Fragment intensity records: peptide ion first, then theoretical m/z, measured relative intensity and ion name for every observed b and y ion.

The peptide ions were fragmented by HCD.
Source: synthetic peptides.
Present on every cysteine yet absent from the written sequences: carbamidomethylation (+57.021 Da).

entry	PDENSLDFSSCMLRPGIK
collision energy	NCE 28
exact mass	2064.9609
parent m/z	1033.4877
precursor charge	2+
      Mass     height        Ion
================================
   414.271         68         y4
   456.173          9         b4
   570.372         26         y5
   683.456          9         y6
   771.316         54         b7
   862.927         27      y15++
   927.448        100      y16++
   960.435         52      b17++
  1061.559         29         y9
  1148.591         58        y10
  1295.660         43        y11
  1410.687         46        y12
  1652.704         13        b14
//

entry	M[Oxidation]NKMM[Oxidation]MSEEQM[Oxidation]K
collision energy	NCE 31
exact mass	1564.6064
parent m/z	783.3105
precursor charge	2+
      Mass     height        Ion
================================
   147.113         66         y1
   262.086        100         b2
   294.148         90         y2
   390.181         58         b3
   422.207         32         y3
   521.221         73         b4
   551.249         43         y4
   652.771         87      y10++
   767.324         51         y6
   898.365         55         y7
  1045.400         93         y8
  1176.440         99         y9
  1272.473         30        b10
//

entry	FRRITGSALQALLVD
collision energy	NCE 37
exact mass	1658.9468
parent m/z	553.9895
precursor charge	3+
      Mass     height        Ion
================================
   134.045          4         y1
   233.113         12         y2
   409.735          1       b7++
   445.254          7       b8++
   501.796         16       b9++
   565.825         59      b10++
   601.344        100      b11++
   657.886         65      b12++
   658.377         43         y6
   714.428         13      b13++
  1201.680          1        b11
//

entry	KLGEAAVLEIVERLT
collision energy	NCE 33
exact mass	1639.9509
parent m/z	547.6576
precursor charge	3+
      Mass     height        Ion
================================
   120.066          9         y1
   233.150          3         y2
   242.186          1         b2
   285.666          1       b6++
   299.208          1         b3
   309.184         12       y5++
   335.200          4       b7++
   365.727          7       y6++
   389.251         15         y3
   391.742          4       b8++
   430.248          1       y7++
   456.263          5       b9++
   486.790          1       y8++
   499.287          6         b5
   512.805          1      b10++
   518.293         65         y4
   570.325         33         b6
   617.362        100         y5
   669.393         74         b7
   704.912         13      b13++
   730.446         50         y6
   761.454          3      b14++
   782.477         25         b8
   859.488         29         y7
   911.520         33         b9
   972.572          6         y8
  1024.604          6        b10
  1071.641          1         y9
//

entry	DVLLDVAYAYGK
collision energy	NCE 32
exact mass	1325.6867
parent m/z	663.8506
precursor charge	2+
      Mass     height        Ion
================================
   147.113          3         y1
   204.134         17         y2
   215.103        100         b2
   328.187         50         b3
   367.198         32         y3
   438.235         25         y4
   441.271          5         b4
   556.298          3         b5
   601.298         20         y5
   606.337          1      y11++
   655.366          1         b6
   672.335         26         y6
   726.403          1         b7
   771.404         16         y7
   886.430         48         y8
   889.467          1         b8
   999.515         30         y9
  1112.599         12        y10
  1123.567          1        b10
//

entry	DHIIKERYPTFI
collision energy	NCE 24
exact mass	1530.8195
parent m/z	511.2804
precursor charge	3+
      Mass     height        Ion
================================
   132.102         39         y1
   253.093         23         b2
   279.170         23         y2
   366.177         14         b3
   446.754          1       b7++
   477.271          2         y4
   479.261          6         b4
   527.290          2       y8++
   528.285          5       b8++
   576.812          2       b9++
   583.832          5       y9++
   627.336         64      b10++
   640.374         13      y10++
   700.870        100      b11++
   925.478          1         y7
//

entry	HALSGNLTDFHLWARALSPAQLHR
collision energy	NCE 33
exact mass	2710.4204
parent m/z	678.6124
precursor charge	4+
      Mass     height        Ion
================================
   175.119         45         y1
   209.103        100         b2
   312.178         17         y2
   322.187         16         b3
   361.209          8       y6++
   409.219         10         b4
   425.262         14         y3
   455.225          6       b9++
   552.646         10     y14+++
   553.320         12         y4
   580.284         39         b6
   597.289         10      b11++
   601.669          7     y15+++
   610.355         16      y11++
   664.346          8     b18+++
   673.694         13     y17+++
   693.368         18         b7
   703.394         50      y12++
   721.410         17         y6
   759.936         49      y13++
   768.410          9     y20+++
   797.421         18     y21+++
   808.442         19         y7
   828.466         20      y14++
   902.000         16      y15++
   909.442         25         b9
   959.513         23      y16++
  1010.037         15      y17++
  1056.511         13        b10
//

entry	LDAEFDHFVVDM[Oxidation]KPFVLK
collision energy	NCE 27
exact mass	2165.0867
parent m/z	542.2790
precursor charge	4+
      Mass     height        Ion
================================
   147.113         10         y1
   229.118         35         b2
   260.197          5         y2
   300.155          4         b3
   302.197          2       y5++
   359.265          1         y3
   366.244          2       y6++
   414.680          1       b7++
   429.198          1         b4
   439.762         41       y7++
   492.607          2     y12+++
   497.276          4       y8++
   530.950          1     y13+++
   546.810          6       y9++
   579.973         15     y14+++
   596.344          4      y10++
   603.284          1     b15+++
   603.386         23         y5
   622.987         12     y15+++
   636.306          3     b16+++
   644.796          2      b11++
   646.666         84     y16+++
   669.878          5      y11++
   674.001          1     b17+++
   685.008        100     y17+++
   731.481          3         y6
   738.408          6      y12++
   795.921          7      y13++
   828.352          1         b7
   869.455         15      y14++
   878.517          2         y7
   933.977          8      y15++
   953.956          2      b16++
   969.495          1      y16++
   975.421          1         b8
   993.544          4         y8
  1074.489          1         b9
  1092.612          2         y9
  1173.557          1        b10
//

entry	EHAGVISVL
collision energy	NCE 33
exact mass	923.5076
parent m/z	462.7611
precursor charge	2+
      Mass     height        Ion
================================
   132.102         83         y1
   231.170         23         y2
   267.109         44         b2
   318.202          2         y3
   338.146         30         b3
   347.680          2       b7++
   395.167         31         b4
   494.236        100         b5
   607.320         39         b6
   694.352         48         b7
   793.420          6         b8
//

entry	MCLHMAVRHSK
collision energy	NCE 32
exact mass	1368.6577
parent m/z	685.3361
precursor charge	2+
      Mass     height        Ion
================================
   147.113          5         y1
   234.145         15         y2
   292.078         67         b2
   371.204         16         y3
   405.162         19         b3
   483.259         66       y8++
   500.238          5       b8++
   527.305         27         y4
   539.801         34       y9++
   542.221         38         b4
   568.767         14       b9++
   612.283         19      b10++
   619.816         40      y10++
   626.373         22         y5
   673.262         16         b5
   697.410         74         y6
   744.299         15         b6
   828.451        100         y7
   843.367         11         b7
   965.510         73         y8
   999.469         16         b8
  1078.594         31         y9
  1136.527          8         b9
  1223.559          2        b10
  1238.625          4        y10
//

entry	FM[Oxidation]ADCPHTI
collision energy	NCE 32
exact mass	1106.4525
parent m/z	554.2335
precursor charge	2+
      Mass     height        Ion
================================
   132.102          4         y1
   233.150         16         y2
   295.111         30         b2
   366.148          7         b3
   370.208         13         y3
   467.261         38         y4
   627.292         14         y5
   742.319         27         y6
   813.356        100         y7
   960.391         15         y8
//

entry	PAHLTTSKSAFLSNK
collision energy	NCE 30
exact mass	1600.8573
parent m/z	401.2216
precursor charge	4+
      Mass     height        Ion
================================
   131.081         14       y2++
   147.113         38         y1
   153.582          5       b3++
   169.097          5         b2
   210.124          5       b4++
   231.140          6       y4++
   260.648         29       b5++
   261.156         39         y2
   304.674          6       y5++
   306.156         77         b3
   308.503          4      b9+++
   311.171          7       b6++
   332.182          6     b10+++
   348.188        100         y3
   418.735          5       b8++
   419.240         28         b4
   447.756          7       y8++
   461.272         65         y4
   478.596          6     y13+++
   491.272         13       y9++
   497.769          8      b10++
   502.275         13     y14+++
   520.288          8         b5
   541.796         19      y10++
   571.304         16      b11++
   592.320         22      y11++
   608.340         33         y5
   621.336          5         b6
   679.377         16         y6
   708.367         10         b7
   766.409         29         y7
   836.462          8         b8
   894.504          6         y8
   981.536          5         y9
//